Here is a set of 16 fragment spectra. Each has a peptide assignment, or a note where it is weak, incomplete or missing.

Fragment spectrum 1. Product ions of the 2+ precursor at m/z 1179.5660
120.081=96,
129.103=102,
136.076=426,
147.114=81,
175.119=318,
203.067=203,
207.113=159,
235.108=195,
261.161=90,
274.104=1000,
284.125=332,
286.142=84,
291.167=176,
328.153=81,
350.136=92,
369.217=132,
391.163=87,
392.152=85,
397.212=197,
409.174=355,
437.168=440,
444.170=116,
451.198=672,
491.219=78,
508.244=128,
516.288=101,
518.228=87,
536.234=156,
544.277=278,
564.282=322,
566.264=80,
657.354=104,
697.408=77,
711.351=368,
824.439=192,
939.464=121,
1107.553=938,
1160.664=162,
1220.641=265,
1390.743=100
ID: unknown

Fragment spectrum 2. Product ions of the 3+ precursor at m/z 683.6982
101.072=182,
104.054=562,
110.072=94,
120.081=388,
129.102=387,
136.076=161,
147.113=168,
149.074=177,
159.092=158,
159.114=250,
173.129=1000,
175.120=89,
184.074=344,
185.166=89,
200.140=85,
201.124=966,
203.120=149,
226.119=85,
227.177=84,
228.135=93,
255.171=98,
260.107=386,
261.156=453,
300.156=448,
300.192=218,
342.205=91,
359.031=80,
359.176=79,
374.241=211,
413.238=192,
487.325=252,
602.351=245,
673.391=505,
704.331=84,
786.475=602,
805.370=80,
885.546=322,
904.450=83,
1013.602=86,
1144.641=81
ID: not identified

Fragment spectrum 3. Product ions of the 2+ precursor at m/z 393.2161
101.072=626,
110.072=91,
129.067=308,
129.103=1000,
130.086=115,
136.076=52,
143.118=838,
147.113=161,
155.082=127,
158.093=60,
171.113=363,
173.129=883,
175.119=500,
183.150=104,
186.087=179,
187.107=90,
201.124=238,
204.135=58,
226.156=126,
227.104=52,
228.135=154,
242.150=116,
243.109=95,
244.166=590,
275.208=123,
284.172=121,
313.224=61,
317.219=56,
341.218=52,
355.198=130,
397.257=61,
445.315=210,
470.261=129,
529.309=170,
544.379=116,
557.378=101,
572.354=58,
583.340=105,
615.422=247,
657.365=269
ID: no reliable match

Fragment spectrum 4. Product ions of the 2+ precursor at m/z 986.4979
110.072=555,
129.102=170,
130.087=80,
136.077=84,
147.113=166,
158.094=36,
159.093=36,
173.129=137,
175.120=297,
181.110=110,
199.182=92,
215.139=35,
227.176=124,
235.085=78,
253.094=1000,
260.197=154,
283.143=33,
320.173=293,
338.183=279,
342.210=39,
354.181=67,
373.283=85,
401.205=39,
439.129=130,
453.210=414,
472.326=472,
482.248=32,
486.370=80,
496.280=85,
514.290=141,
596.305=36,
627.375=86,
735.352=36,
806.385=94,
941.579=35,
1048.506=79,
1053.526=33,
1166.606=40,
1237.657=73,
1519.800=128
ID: not identified

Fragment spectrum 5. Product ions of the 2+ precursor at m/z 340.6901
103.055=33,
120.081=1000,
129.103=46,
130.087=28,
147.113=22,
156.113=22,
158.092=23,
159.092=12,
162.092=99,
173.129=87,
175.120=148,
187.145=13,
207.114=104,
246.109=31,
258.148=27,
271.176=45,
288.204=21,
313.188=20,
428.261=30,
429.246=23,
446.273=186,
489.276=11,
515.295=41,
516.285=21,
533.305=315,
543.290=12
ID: SFGGKGK
Confidence: very low, 35%
Competing matches: something else, moderate, 65%
Fragment annotation: 120.081 immonium F | 446.273 y5 | 207.114 a2 | 129.103 y1-H2O | 130.087 y1-NH3 | 429.246 y5-NH3 | 147.113 y1

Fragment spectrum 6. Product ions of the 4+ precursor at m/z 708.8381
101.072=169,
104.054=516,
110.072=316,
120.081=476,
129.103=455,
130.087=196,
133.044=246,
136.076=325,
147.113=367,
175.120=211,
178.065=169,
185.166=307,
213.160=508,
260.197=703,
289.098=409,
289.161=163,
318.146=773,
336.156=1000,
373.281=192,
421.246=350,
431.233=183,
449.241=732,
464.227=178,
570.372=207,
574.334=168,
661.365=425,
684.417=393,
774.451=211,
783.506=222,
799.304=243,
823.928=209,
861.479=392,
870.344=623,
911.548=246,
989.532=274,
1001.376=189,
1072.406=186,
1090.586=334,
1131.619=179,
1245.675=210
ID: not identified

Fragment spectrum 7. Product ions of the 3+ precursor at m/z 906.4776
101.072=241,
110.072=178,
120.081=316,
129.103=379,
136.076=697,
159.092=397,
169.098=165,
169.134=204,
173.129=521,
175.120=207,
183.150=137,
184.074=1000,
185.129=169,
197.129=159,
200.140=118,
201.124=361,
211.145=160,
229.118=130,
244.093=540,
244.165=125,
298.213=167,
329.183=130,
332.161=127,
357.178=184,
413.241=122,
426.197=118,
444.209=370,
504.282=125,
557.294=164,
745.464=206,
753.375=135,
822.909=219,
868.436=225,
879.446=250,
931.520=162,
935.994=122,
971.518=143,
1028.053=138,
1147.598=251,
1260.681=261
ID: no peptide assigned

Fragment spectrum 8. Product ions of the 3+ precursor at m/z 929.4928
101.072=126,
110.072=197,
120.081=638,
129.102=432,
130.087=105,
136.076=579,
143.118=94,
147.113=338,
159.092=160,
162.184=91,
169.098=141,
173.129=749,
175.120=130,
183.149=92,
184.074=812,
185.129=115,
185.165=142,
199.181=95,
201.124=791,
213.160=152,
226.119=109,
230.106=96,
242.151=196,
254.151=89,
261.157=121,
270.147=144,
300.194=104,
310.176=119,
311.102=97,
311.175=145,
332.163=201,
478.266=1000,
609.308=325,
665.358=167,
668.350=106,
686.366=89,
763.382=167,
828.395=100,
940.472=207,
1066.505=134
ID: TVVGSELGYLQSLVLSSLLAM[Oxidation]MPAYK
Confidence: high, 90%
Elemental formula: C126H208N28O38S2
Theoretical neutral mass: 2785.4646 Da
Precursor mass error: -2.9 ppm
Backbone bonds with an ion: 8 of 25
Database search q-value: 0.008
Fragment annotation: 478.266 y4 | 201.124 b2 | 173.129 a2 | 136.076 immonium Y | 129.102 y1-H2O | 147.113 y1 | 609.308 y5 | 940.472 y8 | 332.163 LAM[Oxidation] internal | 242.151 LQ internal | 763.382 y7-CH4SO | 213.160 LV internal | 185.165 LV-CO internal | 169.098 PA internal | 101.072 immonium Q | 310.176 y2 | 185.129 LA internal | 130.087 y1-NH3 | 300.194 b3 | 686.366 b7

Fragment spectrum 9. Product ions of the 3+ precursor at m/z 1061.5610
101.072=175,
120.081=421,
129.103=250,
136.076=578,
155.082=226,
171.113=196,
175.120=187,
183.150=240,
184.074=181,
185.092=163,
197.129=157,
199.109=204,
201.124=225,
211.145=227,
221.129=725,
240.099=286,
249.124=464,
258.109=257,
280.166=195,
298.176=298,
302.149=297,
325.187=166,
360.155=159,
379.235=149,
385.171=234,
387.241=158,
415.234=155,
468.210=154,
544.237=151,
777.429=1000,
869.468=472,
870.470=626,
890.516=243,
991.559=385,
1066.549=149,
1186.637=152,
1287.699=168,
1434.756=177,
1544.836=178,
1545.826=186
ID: unassigned

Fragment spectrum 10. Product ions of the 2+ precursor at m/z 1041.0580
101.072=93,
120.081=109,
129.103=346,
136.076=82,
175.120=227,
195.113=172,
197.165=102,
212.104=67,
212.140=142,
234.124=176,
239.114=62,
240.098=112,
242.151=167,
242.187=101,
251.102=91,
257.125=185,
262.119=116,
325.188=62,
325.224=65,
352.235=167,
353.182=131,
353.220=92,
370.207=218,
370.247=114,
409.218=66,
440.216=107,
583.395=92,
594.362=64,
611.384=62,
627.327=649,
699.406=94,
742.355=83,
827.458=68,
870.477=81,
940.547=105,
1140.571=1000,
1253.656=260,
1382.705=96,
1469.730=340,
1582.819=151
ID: unidentified

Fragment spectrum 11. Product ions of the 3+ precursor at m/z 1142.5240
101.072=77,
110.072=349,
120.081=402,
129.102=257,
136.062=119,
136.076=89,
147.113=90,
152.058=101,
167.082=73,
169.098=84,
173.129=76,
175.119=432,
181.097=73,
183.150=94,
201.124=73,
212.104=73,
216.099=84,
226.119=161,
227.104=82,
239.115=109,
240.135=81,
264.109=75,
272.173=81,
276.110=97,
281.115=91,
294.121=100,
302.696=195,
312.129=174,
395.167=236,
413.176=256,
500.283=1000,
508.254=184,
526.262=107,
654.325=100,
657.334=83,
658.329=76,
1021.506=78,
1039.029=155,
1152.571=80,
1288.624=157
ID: no peptide assigned

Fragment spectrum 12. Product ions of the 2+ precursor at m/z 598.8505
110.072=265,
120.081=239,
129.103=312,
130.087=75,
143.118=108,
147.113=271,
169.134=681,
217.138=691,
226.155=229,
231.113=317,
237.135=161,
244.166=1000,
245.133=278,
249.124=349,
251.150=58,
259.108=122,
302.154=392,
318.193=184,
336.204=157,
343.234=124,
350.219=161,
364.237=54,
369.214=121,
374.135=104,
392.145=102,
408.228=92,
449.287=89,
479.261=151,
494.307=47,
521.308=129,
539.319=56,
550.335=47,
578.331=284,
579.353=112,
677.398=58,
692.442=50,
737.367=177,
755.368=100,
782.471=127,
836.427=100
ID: IMGIGPSIAIPK
Confidence: moderate, 65%
Competing matches: something else, very low, 35%
Fragment annotation: 244.166 y2 | 217.138 a2 | 302.154 b3 | 129.103 y1-H2O | 245.133 b2 | 147.113 y1 | 226.155 y2-H2O | 782.471 y8 | 369.214 PSIA internal | 579.353 PSIAIP internal | 130.087 y1-NH3

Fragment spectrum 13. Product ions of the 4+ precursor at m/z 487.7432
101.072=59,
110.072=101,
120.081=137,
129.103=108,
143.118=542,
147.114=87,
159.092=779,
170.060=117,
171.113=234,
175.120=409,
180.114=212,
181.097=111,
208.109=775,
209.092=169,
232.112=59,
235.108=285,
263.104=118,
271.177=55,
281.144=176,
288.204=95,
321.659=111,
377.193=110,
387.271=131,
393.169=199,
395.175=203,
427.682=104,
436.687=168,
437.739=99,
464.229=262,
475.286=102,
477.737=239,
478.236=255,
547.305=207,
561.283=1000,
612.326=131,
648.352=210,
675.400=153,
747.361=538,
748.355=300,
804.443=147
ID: no confident match

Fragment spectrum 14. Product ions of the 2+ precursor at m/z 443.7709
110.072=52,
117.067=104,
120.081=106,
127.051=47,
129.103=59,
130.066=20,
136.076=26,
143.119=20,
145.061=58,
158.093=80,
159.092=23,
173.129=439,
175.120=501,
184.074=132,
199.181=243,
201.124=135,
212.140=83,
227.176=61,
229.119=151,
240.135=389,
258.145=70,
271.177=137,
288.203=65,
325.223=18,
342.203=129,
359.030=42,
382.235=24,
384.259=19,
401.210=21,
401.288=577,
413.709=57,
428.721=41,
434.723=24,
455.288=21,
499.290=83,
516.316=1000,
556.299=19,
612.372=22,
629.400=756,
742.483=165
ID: GSLIDLLR
Confidence: very high, 99%
Elemental formula: C39H71N11O12
Theoretical neutral mass: 885.5284 Da
Precursor mass error: -1.3 ppm
Backbone bonds with an ion: 6 of 7
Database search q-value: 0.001
Fragment annotation: 516.316 y4 | 629.400 y5 | 401.288 y3 | 175.120 y1 | 173.129 SL-CO internal | 240.135 b3-H2O | 199.181 LI-CO internal | 742.483 y6 | 229.119 ID internal | 271.177 y2-NH3 | 201.124 SL internal | 342.203 LID internal | 117.067 a2 | 499.290 y4-NH3 | 158.093 y1-NH3 | 258.145 b3 | 288.203 y2 | 227.176 LI internal | 145.061 b2 | 127.051 b2-H2O | 612.372 y5-NH3 | 455.288 LIDL internal | 384.259 y3-NH3

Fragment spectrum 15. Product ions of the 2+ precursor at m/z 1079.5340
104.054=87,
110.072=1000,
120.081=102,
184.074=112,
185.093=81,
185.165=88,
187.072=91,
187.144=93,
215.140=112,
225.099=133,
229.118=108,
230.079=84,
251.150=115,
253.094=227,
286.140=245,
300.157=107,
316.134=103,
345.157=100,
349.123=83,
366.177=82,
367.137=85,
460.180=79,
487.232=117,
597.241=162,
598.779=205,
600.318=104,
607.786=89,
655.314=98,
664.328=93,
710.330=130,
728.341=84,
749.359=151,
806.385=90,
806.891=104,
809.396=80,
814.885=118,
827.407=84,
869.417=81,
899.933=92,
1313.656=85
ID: no reliable match

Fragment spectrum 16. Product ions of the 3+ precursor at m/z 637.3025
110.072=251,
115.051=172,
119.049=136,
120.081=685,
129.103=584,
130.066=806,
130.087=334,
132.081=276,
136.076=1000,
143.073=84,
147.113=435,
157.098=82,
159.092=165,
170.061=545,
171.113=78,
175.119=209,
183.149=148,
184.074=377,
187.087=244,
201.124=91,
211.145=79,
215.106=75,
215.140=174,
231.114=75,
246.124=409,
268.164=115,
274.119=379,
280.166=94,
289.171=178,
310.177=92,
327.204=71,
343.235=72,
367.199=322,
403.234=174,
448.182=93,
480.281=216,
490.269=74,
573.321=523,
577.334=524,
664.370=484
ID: none found

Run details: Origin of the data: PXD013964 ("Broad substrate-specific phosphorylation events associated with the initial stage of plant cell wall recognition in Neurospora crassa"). The sample comes from Neurospora crassa. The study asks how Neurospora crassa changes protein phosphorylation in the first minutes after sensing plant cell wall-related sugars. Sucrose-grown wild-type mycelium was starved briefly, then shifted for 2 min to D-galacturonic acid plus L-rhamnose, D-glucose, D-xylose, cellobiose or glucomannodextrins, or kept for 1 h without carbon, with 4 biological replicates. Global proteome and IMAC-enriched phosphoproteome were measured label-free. The protease used was trypsin. Instrument = Q Exactive.